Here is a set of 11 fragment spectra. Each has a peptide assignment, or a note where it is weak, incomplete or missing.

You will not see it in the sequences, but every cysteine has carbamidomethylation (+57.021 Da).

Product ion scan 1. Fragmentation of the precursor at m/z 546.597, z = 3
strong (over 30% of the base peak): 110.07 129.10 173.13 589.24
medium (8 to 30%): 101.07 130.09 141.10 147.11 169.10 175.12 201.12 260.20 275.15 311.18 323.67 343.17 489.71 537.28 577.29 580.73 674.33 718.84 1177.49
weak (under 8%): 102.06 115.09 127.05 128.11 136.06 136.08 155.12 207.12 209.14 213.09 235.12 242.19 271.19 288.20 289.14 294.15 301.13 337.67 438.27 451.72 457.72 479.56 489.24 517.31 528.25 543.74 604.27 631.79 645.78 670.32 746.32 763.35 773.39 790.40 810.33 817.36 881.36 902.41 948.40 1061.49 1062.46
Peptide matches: {"TVPGRPEHGGNCDIK isolated at M+1": 0.75}
Fragment matches: 173.13 a2 | 129.10 y1-H2O | 110.07 imm. H | 718.84 y13++ | 147.11 y1 | 260.20 y2 | 130.09 y1-NH3 | 201.12 b2 | 311.18 int PGR | 537.28 int PGRPE | 479.56 y13+++ | 102.06 imm. E | 746.32 y7-NH3 | 631.79 b12++ | 763.35 y7 | 242.19 y2-H2O | 670.32 y12++

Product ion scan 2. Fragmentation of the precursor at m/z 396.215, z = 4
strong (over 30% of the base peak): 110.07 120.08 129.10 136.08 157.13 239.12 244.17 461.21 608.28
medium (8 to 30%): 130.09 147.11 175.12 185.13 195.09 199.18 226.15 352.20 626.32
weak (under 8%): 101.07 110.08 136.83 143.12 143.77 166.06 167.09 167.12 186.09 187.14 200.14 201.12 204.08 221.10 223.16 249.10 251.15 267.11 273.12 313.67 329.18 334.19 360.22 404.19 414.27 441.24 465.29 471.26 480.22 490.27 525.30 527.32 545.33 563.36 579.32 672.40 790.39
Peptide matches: {"LTHILNTYHENVK": 0.90}
PTMs: none; Elemental formula: C71H112N20O21; Cleavages seen: 5 of 12
Fragment matches: 110.07 imm. H | 129.10 y1-H2O | 136.08 imm. Y | 352.20 b3 | 130.09 y1-NH3 | 147.11 y1 | 626.32 y5 | 313.67 y5++ | 187.14 a2 | 480.22 int HENV | 465.29 b4 | 334.19 b3-H2O | 329.18 int LNT | 471.26 y4-H2O | 360.22 y3

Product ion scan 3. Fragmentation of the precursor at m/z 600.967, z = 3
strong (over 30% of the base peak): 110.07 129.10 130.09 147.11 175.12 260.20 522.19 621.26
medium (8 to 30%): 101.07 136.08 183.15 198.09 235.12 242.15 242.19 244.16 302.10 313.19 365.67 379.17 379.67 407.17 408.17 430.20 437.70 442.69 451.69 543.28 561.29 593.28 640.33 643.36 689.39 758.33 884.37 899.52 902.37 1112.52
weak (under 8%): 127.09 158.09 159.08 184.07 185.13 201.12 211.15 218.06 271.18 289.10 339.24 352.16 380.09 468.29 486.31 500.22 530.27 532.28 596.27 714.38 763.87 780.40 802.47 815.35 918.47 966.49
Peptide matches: {"[Gln->pyro-Glu]-QGTHDVHGSPLKADDIK": 0.99}
PTMs: cyclisation to pyroglutamate on the N-terminus; Elemental formula: C77H121N23O27; Cleavages seen: 11 of 16
Fragment matches: 129.10 y1-H2O | 110.07 imm. H | 147.11 y1 | 260.20 y2 | 522.19 b5 | 130.09 y1-NH3 | 621.26 b6 | 442.69 b9-H2O++ | 379.67 b7++ | 689.39 y6 | 408.17 b8++ | 561.29 y5 | 640.33 int PLKADD | 902.37 b9 | 183.15 int PL-CO | 451.69 b9++ | 379.17 a4 | 884.37 b9-H2O | 758.33 b7 | 543.28 y5-H2O | 407.17 b4 | 242.19 y2-H2O | 302.10 int ADD | 101.07 imm. Q | 899.52 y8 | 1112.52 b11 | 159.08 int GT | 211.15 int PL | 352.16 int HDV | 802.47 y7 | 815.35 b8 | 339.24 int PLK | 500.22 b10++

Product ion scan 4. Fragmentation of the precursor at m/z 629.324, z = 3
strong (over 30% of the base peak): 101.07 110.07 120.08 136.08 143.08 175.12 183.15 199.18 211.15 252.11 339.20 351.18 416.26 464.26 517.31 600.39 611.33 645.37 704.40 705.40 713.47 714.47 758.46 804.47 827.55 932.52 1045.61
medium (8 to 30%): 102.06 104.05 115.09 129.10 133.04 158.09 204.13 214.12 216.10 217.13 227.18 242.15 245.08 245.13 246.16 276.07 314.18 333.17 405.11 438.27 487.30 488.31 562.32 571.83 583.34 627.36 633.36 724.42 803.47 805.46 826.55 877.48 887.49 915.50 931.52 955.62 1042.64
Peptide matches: {"HNVLFICDEIQTGIAR": 0.99}
PTMs: only the fixed ones; Elemental formula: C82H132N24O25S; Cleavages seen: 12 of 15
Fragment matches: 120.08 imm. F | 645.37 y6 | 175.12 y1 | 611.33 b5 | 517.31 y5 | 416.26 y4 | 464.26 b4 | 252.11 b2 | 110.07 imm. H | 758.46 y7 | 351.18 b3 | 101.07 imm. Q | 242.15 int GIA | 724.42 b6 | 133.04 imm. C(cam) | 102.06 imm. E | 158.09 y1-NH3 | 246.16 y2 | 333.17 b3-H2O | 405.11 int CDE | 583.34 a5 | 627.36 y6-H2O | 314.18 y6-H2O++ | 887.49 y8

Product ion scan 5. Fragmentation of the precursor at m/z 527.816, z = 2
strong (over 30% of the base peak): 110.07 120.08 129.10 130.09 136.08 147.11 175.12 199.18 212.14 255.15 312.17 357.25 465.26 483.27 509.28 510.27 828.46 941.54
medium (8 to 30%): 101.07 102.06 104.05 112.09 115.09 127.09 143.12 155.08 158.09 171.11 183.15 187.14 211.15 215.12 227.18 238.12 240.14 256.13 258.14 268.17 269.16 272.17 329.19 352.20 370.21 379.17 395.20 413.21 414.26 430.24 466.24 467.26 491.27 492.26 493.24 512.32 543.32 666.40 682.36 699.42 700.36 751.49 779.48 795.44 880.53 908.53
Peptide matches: {"LLERPGLEK": 0.99}
PTMs: none; Elemental formula: C47H83N13O14; Cleavages seen: 7 of 8
Fragment matches: 129.10 y1-H2O | 147.11 y1 | 130.09 y1-NH3 | 828.46 y7 | 199.18 a2 | 941.54 y8 | 751.49 a7 | 258.14 y2-H2O | 880.53 a8 | 779.48 b7 | 908.53 b8 | 112.09 imm. R-NH3 | 102.06 imm. E | 268.17 int PGL | 512.32 b4 | 699.42 y6 | 666.40 b6 | 227.18 b2 | 543.32 y5

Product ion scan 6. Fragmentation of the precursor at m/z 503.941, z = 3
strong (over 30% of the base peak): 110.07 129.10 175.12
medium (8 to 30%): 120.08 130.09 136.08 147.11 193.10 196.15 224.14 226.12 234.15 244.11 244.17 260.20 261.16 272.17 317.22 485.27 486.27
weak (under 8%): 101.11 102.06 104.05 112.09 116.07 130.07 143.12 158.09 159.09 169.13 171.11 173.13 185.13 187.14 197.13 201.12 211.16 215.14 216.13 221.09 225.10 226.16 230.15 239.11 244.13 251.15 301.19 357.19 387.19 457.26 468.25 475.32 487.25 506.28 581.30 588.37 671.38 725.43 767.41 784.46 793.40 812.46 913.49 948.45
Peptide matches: {"TKGYFTSHLAAVSK": 0.99}
PTMs: none; Elemental formula: C69H108N18O20; Cleavages seen: 7 of 13
Fragment matches: 129.10 y1-H2O | 110.07 imm. H | 147.11 y1 | 120.08 imm. F | 136.08 imm. Y | 130.09 y1-NH3 | 234.15 y2 | 588.37 y6 | 230.15 b2 | 216.13 y2-H2O | 812.46 y8 | 913.49 y9 | 457.26 y9++ | 101.11 imm. K | 725.43 y7

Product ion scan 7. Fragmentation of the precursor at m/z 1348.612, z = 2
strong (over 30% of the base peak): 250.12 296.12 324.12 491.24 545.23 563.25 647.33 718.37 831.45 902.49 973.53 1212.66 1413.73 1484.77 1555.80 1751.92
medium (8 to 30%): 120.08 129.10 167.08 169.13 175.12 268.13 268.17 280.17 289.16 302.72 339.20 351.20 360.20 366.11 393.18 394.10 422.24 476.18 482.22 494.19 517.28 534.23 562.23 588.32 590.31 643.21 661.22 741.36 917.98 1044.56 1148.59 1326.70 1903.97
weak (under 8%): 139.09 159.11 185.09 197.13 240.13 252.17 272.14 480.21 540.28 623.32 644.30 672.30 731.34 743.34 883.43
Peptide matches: {"SVPS[Phospho]EPST[Phospho]PVAASNPAAAAIAGVMANR": 0.60, "SVPSEPS[Phospho]T[Phospho]PVAASNPAAAAIAGVMANR": 0.20, "S[Phospho]VPSEPST[Phospho]PVAASNPAAAAIAGVMANR": 0.15}
Fragment matches for the first candidate: 1212.66 y13 | 718.37 y7 | 647.33 y6 | 491.24 y4 | 902.49 y9 | 1555.80 y17 | 973.53 y10 | 1413.73 y15 | 1484.77 y16 | 1751.92 y19 | 831.45 y8 | 175.12 y1 | 1044.56 y11 | 1326.70 y14 | 360.20 y3 | 167.08 int PS-H2O | 366.11 int PST[Phospho] | 394.10 int PS[Phospho]E | 289.16 y2 | 268.17 int PVA | 562.23 int PST[Phospho]PV | 917.98 y20-H3PO4++ | 339.20 int PVAA | 169.13 int VP-CO | 590.31 y5 | 540.28 int PVAASN | 159.11 a2 | 240.13 int PAA | 197.13 int VP | 272.14 y2-NH3 | 185.09 int PS

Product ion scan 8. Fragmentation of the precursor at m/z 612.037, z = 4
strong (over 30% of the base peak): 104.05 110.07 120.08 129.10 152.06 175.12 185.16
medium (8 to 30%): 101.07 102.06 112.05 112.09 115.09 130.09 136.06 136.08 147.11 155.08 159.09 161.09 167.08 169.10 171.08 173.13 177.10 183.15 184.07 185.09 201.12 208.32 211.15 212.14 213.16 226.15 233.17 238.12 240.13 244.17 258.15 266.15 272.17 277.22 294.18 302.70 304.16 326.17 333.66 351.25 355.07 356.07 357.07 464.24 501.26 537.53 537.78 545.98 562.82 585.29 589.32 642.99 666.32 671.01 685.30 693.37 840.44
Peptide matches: {"LVGFARS[Phospho]PPPSLNGTADHDEER": 0.35, "LVGFARSPPPS[Phospho]LNGTADHDEER": 0.15, "LVGFARSPPPSLNGT[Phospho]ADHDEER": 0.10}
Fragment matches for the first candidate: 120.08 imm. F | 110.07 imm. H | 185.16 a2 | 175.12 y1 | 685.30 y5 | 112.09 imm. R-NH3 | 102.06 imm. E | 304.16 y2 | 213.16 b2

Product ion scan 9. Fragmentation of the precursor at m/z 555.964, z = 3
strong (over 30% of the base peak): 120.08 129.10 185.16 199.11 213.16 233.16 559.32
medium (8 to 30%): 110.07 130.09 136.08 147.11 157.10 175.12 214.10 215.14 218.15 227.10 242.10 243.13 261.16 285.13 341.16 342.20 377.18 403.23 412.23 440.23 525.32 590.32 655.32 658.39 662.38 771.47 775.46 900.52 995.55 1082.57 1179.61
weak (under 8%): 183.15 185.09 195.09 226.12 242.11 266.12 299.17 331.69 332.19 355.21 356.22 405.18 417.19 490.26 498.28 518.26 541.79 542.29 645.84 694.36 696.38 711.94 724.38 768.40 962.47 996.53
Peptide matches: {"FLPEPSGYLHIGHAK": 0.99}
PTMs: none; Elemental formula: C79H116N20O20; Cleavages seen: 11 of 14
Fragment matches: 120.08 imm. F | 199.11 int PE-CO | 233.16 a2 | 129.10 y1-H2O | 227.10 int PE | 110.07 imm. H | 590.32 y11++ | 412.23 y4 | 261.16 b2 | 662.38 y6 | 136.08 imm. Y | 147.11 y1 | 525.32 y5 | 995.55 y9 | 157.10 int PS-CO | 775.46 y7 | 655.32 int PSGYLH | 218.15 y2 | 1082.57 y10 | 130.09 y1-NH3 | 542.29 y10++ iso1 | 185.09 int PS | 541.79 y10++ | 195.09 int GH | 355.21 y3 | 266.12 int GHA | 518.26 int PSGYL | 498.28 y9++ | 645.84 y12-H2O++ | 242.11 int PSG | 331.69 y6++ | 405.18 int PSGY | 694.36 y13-H2O++

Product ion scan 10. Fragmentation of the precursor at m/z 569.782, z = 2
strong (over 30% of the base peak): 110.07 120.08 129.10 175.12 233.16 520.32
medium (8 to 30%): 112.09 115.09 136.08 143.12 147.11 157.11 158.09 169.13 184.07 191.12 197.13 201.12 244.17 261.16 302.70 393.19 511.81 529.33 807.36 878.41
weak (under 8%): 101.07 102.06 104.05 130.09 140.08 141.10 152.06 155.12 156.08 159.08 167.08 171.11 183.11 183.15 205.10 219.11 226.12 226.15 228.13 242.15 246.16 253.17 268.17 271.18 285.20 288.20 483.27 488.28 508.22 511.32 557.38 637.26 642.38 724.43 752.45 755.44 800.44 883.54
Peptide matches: {"LFAGLEDSMR": 0.99}
PTMs: none; Elemental formula: C49H79N13O16S; Cleavages seen: 6 of 9
Fragment matches: 120.08 imm. F | 175.12 y1 | 233.16 a2 | 878.41 y8 | 112.09 imm. R-NH3 | 393.19 y3 | 261.16 b2 | 157.11 y1-H2O | 807.36 y7 | 158.09 y1-NH3 | 637.26 y5 | 508.22 y4 | 104.05 imm. M | 242.15 int AGL | 102.06 imm. E

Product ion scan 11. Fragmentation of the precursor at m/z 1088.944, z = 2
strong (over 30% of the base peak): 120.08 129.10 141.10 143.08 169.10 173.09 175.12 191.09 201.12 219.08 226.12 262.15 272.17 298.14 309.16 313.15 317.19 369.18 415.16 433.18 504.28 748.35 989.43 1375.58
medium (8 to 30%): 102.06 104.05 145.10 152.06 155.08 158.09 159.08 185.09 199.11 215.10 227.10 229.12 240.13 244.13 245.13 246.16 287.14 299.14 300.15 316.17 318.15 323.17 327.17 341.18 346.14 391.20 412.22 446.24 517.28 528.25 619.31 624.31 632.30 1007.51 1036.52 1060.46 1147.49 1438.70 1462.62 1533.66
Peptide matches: {"SMVDLASPMSAGS[Phospho]DEDLESR": 0.98}
PTMs: phosphorylation on S13; Elemental formula: C83H138N23O39PS2; Cleavages seen: 9 of 19
Fragment matches: 175.12 y1 | 219.08 b2 | 1375.58 y13-H3PO4 | 191.09 a2 | 262.15 y2 | 433.18 b4 | 504.28 y4 | 748.35 y6 | 989.43 y9-H3PO4 | 201.12 int DL-CO | 415.16 b4-H2O | 1462.62 y14-H3PO4 | 229.12 int DL | 245.13 y2-NH3 | 1060.46 y10-H3PO4 | 318.15 b3 | 185.09 int SP | 300.15 int DLA | 346.14 int MVD | 391.20 y3 | 159.08 int AS | 104.05 imm. M | 619.31 y5 | 528.25 b5-H2O | 1533.66 y15-H3PO4 | 158.09 y1-NH3 | 102.06 imm. E | 215.10 int VD

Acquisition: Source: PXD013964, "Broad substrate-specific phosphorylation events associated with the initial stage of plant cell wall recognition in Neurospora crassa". The sample was obtained from Neurospora crassa. Protein cleavage by trypsin. The experiment used Q Exactive as its mass spectrometer.